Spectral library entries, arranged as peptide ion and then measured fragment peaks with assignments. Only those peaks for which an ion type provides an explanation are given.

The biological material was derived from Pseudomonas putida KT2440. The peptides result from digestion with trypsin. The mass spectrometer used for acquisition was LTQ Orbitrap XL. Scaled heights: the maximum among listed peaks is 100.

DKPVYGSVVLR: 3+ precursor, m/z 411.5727
86.097[40] <imm(L/I)>,136.076[100] <imm(Y)>,169.134[19] <internal PV-CO>,175.119[34] <y1>,197.128[10] <internal PV>,
226.118[11] <b2-H2O>,288.203[39] <y2>,387.271[88] <y3>,423.223[6] <b4-NH3>,440.251[13] <b4>,
486.343[29] <y4>,573.371[9] <y5>,612.379[7] <y6-H2O>,630.391[41] <y6>,729.353[3] <b7-H2O>,
775.441[6] <y7-H2O>
P(correct): 99%